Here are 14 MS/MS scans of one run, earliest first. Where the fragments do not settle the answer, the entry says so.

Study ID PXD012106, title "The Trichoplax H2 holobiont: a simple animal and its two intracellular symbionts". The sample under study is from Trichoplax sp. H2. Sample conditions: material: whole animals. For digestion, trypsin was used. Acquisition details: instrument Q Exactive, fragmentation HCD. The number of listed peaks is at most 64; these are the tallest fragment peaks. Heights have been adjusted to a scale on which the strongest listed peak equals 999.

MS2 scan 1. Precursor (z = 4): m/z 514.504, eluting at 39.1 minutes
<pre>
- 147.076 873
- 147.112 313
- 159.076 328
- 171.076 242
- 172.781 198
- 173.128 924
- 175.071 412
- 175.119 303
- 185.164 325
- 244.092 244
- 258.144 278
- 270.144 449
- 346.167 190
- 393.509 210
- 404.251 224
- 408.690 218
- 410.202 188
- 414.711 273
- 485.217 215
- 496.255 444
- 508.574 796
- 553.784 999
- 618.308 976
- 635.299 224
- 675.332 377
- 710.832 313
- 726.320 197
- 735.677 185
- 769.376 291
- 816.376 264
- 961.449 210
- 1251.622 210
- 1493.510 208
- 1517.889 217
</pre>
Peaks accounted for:
* 147.076 = a2
* 147.112 = y1
* 159.076 = SA internal
* 175.071 = b2
* 244.092 = NE internal
* 258.144 = y2-18
* 270.144 = b3-18
* 404.251 = y3
* 553.784 = y9(2+)
* 618.308 = b7
* 675.332 = y11(2+)
* 769.376 = y13(2+)
Rank 1: SSLSAATSNESTQEEKKEK at M+1, probability 90%

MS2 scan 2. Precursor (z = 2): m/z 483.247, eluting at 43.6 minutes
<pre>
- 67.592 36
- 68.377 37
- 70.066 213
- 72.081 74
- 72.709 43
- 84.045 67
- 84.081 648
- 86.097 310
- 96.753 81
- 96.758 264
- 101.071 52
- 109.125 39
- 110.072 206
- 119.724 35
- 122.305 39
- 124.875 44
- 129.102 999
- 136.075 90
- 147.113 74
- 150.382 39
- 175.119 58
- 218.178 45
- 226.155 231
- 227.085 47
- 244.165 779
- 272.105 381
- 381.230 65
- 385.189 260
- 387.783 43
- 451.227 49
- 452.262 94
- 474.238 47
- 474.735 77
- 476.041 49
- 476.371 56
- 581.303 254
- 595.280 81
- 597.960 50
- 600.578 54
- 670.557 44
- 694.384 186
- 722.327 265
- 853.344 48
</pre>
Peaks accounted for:
* 70.066 = imm P
* 84.045 = imm E-18
* 84.081 = imm K-17
* 86.097 = imm L/I
* 110.072 = imm H
* 129.102 = y1-18
* 147.113 = y1
* 226.155 = y2-18
* 244.165 = y2
* 272.105 = b2
* 385.189 = b3
* 451.227 = LEAH internal
* 452.262 = y4
* 474.238 = prec-18(2+)
* 474.735 = prec-17(2+)
* 581.303 = y5
* 694.384 = y6
* 722.327 = b6
Rank 1: C[+39.9949]KLEAHPK, probability 75%

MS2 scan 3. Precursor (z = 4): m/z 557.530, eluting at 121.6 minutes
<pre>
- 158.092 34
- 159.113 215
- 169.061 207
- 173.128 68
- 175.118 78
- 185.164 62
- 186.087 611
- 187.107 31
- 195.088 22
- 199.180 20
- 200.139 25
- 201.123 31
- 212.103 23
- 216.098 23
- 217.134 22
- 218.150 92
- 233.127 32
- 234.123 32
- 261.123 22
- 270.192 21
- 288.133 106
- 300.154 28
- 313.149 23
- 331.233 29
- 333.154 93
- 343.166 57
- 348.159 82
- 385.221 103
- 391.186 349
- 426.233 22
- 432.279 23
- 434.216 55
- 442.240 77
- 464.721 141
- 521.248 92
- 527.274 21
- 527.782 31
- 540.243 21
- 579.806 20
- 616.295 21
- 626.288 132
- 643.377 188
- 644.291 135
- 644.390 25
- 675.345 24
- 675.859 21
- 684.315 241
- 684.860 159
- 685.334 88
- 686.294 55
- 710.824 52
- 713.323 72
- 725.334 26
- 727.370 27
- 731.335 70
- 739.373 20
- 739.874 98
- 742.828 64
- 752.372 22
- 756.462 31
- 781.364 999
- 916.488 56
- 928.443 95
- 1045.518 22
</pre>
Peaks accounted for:
* 200.139 = y2-18
* 201.123 = y2-17
* 218.150 = y2
* 270.192 = b2
* 313.149 = PNT internal
* 331.233 = y3
* 385.221 = b3
* 426.233 = LPNT internal
* 432.279 = y4
* 442.240 = b4
* 527.274 = y9(2+)
* 540.243 = b5-17
* 626.288 = b6-18
* 643.377 = y6
* 644.291 = b6
* 675.345 = y13-18(2+)
* 713.323 = b7-18
* 731.335 = b7
* 739.373 = y14-18(2+)
* 739.874 = y14-17(2+)
* 756.462 = y7
* 916.488 = y8
Rank 1: RIDGDSSQGSIGHC[+57.0215]LPNTLAK at M+1, probability 99%

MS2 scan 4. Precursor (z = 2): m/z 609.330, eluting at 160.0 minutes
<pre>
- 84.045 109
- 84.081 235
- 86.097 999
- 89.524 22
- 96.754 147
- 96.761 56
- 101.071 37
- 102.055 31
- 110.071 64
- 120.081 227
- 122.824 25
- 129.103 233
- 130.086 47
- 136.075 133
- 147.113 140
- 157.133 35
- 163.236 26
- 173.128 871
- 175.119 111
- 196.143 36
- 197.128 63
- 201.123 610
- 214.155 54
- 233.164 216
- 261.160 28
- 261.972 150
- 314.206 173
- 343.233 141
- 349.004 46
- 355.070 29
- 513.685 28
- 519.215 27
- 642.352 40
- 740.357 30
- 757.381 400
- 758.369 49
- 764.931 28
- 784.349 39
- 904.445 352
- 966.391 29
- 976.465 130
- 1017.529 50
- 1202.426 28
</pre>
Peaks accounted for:
* 84.045 = imm Q-17
* 84.081 = imm K-17
* 86.097 = imm L/I
* 101.071 = imm Q
* 120.081 = imm F
* 129.103 = y1-18
* 130.086 = y1-17
* 147.113 = y1
* 173.128 = a2
* 197.128 = PV internal
* 201.123 = b2
* 233.164 = IF-28 internal
* 261.160 = IF internal
* 314.206 = b3
* 343.233 = y3
* 642.352 = y6
* 740.357 = y7-17
* 757.381 = y7
* 904.445 = y8
* 1017.529 = y9
Rank 1: SIIFN[+0.9840]GNQPVK, probability 98%

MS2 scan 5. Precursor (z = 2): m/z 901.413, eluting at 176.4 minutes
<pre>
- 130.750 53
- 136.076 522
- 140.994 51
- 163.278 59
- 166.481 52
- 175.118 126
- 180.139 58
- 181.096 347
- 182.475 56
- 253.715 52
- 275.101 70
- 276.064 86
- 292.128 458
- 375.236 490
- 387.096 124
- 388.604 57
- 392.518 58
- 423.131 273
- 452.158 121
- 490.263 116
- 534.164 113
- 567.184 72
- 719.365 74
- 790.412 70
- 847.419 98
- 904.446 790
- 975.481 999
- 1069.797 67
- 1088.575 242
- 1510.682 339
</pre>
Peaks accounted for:
* 136.076 = imm Y
* 175.118 = y1
* 275.101 = b2-17
* 276.064 = C[+57.0215]D internal
* 292.128 = b2
* 375.236 = y3
* 423.131 = C[+57.0215]DF internal
* 452.158 = b3
* 490.263 = y4
* 567.184 = b4
* 719.365 = y6
* 790.412 = y7
* 847.419 = y8
* 904.446 = y9
* 975.481 = y10
* 1088.575 = y11
* 1510.682 = y14
Rank 1: YQC[+57.0215]DFIAGGATQN[+0.9840]SIR, probability 98%

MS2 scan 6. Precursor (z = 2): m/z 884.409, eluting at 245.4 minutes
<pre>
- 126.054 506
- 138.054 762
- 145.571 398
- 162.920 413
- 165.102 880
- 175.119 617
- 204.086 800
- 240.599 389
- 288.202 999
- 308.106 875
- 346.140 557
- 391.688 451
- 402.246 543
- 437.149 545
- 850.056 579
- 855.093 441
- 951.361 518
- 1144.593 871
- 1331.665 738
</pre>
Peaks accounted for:
* 175.119 = y1
* 308.106 = b2
* 402.246 = y3
* 437.149 = b3
* 1144.593 = y10
Rank 1: FC[+57.0215]EWGTNEIEVLNR at M+1, probability 75%

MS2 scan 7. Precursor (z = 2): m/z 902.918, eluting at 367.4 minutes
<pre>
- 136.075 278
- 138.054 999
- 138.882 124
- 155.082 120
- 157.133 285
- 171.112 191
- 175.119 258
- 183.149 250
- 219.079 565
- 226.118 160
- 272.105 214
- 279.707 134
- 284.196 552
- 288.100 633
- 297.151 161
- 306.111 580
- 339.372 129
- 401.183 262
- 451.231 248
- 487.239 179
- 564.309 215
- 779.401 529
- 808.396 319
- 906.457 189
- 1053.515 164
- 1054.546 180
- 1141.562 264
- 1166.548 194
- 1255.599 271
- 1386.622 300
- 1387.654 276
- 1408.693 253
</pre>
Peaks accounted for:
* 155.082 = b2-64
* 175.119 = y1
* 219.079 = b2
* 288.100 = b3-18
* 306.111 = b3
* 401.183 = b4-18
* 451.231 = y3
* 564.309 = y4
* 808.396 = y6
* 1141.562 = y9
* 1255.599 = y10
* 1386.622 = y11
Rank 1: AM[+15.9949]SIMNSFVQ[+0.9840]DIFER, probability 70%; AM[+15.9949]SIMN[+0.9840]SFVQDIFER, probability 25%
Same sequence; the site is what is uncertain.

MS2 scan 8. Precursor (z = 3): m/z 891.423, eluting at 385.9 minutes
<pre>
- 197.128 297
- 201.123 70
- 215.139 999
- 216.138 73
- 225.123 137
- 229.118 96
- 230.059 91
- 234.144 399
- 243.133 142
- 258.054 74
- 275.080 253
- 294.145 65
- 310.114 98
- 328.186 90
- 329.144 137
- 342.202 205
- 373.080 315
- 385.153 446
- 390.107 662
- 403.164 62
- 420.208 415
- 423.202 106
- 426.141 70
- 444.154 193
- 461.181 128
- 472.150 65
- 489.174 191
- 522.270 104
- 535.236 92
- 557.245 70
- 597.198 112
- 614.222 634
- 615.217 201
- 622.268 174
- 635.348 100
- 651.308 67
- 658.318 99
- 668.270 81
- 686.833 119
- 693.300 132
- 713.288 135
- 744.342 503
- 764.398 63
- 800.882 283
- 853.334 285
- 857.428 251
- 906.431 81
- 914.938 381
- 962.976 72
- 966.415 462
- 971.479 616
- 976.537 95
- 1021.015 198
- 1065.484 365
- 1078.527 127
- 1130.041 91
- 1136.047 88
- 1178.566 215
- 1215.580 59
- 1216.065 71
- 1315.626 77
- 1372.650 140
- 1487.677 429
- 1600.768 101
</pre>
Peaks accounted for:
* 201.123 = LD-28 internal
* 215.139 = a2
* 225.123 = b2-18
* 229.118 = LD internal
* 234.144 = y2
* 243.133 = b2
* 275.080 = C[+57.0215]N internal
* 310.114 = N[+0.9840]GH internal
* 328.186 = DVL internal
* 329.144 = NDV internal
* 342.202 = LDL internal
* 385.153 = b3-18
* 390.107 = C[+57.0215]ND internal
* 403.164 = b3
* 420.208 = y4
* 489.174 = C[+57.0215]NDV internal
* 535.236 = y5
* 614.222 = b5-18
* 622.268 = y6
* 658.318 = y12(2+)
* 686.833 = y13(2+)
* 693.300 = y7
* 713.288 = b6-18
* 744.342 = y14(2+)
* 800.882 = y15(2+)
* 853.334 = y8
* 857.428 = y16(2+)
* 906.431 = y17-17(2+)
* 914.938 = y17(2+)
* 962.976 = y18-17(2+)
* 966.415 = y9
* 971.479 = y18(2+)
* 1021.015 = y19(2+)
* 1065.484 = y10
* 1078.527 = y20(2+)
* 1178.566 = y11
* 1315.626 = y12
* 1372.650 = y13
* 1487.677 = y14
* 1600.768 = y15
Rank 1: EIC[+57.0215]NDVLDLLN[+0.9840]GHLVLC[+57.0215]ASDGESK, probability 99%

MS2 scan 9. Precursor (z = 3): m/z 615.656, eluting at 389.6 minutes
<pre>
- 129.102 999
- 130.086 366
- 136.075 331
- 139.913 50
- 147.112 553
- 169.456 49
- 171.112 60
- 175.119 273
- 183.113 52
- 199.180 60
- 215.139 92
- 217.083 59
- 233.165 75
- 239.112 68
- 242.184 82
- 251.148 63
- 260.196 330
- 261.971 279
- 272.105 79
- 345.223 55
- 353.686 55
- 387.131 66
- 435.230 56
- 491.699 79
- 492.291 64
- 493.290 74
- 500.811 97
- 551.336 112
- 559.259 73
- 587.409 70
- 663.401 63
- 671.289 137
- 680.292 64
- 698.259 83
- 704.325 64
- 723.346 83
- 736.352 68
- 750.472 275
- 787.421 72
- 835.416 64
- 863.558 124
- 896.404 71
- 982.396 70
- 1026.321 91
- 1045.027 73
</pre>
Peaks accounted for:
* 129.102 = y1-18
* 130.086 = y1-17
* 136.075 = imm Y
* 147.112 = y1
* 215.139 = LT internal
* 239.112 = TH internal
* 242.184 = y2-18
* 251.148 = HL internal
* 260.196 = y2
* 272.105 = b2
* 387.131 = b3
* 491.699 = b8(2+)
* 492.291 = y8-17(2+)
* 500.811 = y8(2+)
* 551.336 = y9(2+)
* 587.409 = y5
* 663.401 = y11-18(2+)
* 671.289 = b11-18(2+)
* 680.292 = b11(2+)
* 750.472 = y6
* 787.421 = y13(2+)
* 863.558 = y7
* 982.396 = b8
Rank 1: C[+39.9949]KDDELTHLYTLILK, probability 75%

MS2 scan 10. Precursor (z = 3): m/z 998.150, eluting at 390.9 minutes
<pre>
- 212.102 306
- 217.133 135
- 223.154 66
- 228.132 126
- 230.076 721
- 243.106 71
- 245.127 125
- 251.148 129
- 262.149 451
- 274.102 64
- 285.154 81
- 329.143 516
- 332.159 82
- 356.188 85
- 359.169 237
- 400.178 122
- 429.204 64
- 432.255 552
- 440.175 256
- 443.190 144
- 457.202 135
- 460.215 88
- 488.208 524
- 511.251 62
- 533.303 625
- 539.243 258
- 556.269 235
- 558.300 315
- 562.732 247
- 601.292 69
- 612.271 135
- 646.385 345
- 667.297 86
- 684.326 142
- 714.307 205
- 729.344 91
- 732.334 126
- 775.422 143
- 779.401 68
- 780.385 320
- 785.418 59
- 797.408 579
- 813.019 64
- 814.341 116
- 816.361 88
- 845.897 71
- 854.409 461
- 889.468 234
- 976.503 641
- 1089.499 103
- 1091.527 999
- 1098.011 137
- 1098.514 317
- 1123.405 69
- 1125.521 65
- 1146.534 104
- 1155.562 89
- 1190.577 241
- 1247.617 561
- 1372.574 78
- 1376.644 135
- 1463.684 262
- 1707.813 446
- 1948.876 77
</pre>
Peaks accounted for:
* 212.102 = PN internal
* 228.132 = VQ internal
* 230.076 = b2
* 245.127 = y2-17
* 262.149 = y2
* 274.102 = SEG internal
* 285.154 = NVA internal
* 329.143 = b3
* 332.159 = PFS internal
* 356.188 = AGVQ internal
* 359.169 = PNF internal
* 400.178 = b4
* 429.204 = a5
* 432.255 = y4
* 440.175 = b5-17
* 457.202 = b5
* 488.208 = PNFE internal
* 533.303 = y5
* 539.243 = b6-17
* 556.269 = b6
* 646.385 = y6
* 667.297 = b7-17
* 684.326 = b7
* 732.334 = PNFEPF internal
* 775.422 = y7
* 779.401 = b8-18
* 780.385 = b8-17
* 797.408 = b8
* 845.897 = y16-17(2+)
* 854.409 = y16(2+)
* 889.468 = y8
* 976.503 = y9
* 1089.499 = y20-17(2+)
* 1091.527 = y10
* 1098.011 = y20(2+)
* 1098.514 = y20(2+) 13C
* 1155.562 = b11
* 1190.577 = y11
* 1247.617 = y12
* 1376.644 = y13
* 1463.684 = y14
* 1707.813 = y16
Rank 1: DNVAGVQLPNFEPFSEGVDSNELTGLSR at M+1, probability 99%

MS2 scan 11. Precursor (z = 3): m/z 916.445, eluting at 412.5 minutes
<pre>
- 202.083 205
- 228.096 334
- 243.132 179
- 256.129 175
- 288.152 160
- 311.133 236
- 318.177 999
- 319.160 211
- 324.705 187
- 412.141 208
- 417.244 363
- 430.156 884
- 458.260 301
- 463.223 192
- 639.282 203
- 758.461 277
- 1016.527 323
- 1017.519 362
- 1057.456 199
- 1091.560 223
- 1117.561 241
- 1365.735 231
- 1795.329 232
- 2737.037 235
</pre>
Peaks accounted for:
* 311.133 = b3-18
* 318.177 = y3
* 417.244 = y4
* 639.282 = b5
* 1016.527 = y9
Rank 1: EAQFYTVGDELEFTVDIEELVNGK at M+2, probability 60%

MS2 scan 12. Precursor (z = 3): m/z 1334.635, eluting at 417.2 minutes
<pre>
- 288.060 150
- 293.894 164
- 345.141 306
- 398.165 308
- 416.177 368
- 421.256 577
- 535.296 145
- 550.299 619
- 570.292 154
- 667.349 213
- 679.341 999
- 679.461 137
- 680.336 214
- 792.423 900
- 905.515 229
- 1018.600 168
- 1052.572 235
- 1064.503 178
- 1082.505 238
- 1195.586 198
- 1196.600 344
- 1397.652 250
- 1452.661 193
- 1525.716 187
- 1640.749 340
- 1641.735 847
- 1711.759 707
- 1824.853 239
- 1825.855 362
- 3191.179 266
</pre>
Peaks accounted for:
* 345.141 = b3
* 398.165 = b4-18
* 416.177 = b4
* 421.256 = y3
* 550.299 = y4
* 679.341 = y5
* 792.423 = y6
* 905.515 = y7
* 1052.572 = y8
* 1064.503 = b10-18
* 1082.505 = b10
* 1195.586 = b11
* 1196.600 = b11 13C
* 1397.652 = y11
* 1525.716 = y12
* 1640.749 = y13
* 1711.759 = y14
* 1824.853 = y15
* 1825.855 = y15 13C
Rank 1: NTEAPIDNNLIMFDTSGTGALLADQDDDFIIEEFVR at M+2, probability 90%

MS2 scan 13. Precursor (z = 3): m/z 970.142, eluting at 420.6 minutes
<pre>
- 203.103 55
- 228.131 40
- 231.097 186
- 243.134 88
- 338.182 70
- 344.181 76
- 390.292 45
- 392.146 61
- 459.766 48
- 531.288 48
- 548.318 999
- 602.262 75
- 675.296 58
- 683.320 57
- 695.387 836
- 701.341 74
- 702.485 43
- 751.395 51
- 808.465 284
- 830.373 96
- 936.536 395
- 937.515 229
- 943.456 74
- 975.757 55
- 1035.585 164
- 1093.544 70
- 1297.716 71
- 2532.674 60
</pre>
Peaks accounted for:
* 203.103 = a2
* 228.131 = VQ internal
* 231.097 = b2
* 243.134 = EL internal
* 338.182 = y2
* 344.181 = b3
* 392.146 = FED internal
* 531.288 = y4-17
* 548.318 = y4
* 602.262 = b5
* 683.320 = b6-18
* 695.387 = y5
* 701.341 = b6
* 808.465 = y6
* 830.373 = b7
* 936.536 = y7
* 943.456 = b8
* 1035.585 = y8
* 1297.716 = y10
Rank 1: TELEEVEIYNNFEDFVQLFPIYR at M+1, probability 98%

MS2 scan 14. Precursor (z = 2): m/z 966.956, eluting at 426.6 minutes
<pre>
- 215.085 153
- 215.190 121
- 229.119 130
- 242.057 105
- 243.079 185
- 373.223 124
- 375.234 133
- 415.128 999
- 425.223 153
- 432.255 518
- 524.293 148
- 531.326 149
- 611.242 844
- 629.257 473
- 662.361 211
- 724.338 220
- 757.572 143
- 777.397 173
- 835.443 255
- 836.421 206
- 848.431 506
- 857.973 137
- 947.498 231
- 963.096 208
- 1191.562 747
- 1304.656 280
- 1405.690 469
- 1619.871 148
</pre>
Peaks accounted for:
* 215.085 = a2
* 229.119 = LD internal
* 243.079 = b2
* 375.234 = y3
* 415.128 = b4
* 432.255 = y4
* 531.326 = y5
* 611.242 = b6-18
* 629.257 = b6
* 662.361 = y6
* 724.338 = b7-18
* 777.397 = y7
* 848.431 = y8
* 947.498 = y9
* 1191.562 = y11
* 1304.656 = y12
* 1405.690 = y13
Rank 1: C[+39.9949]VDGLTLDEVADMVGSLR, probability 75%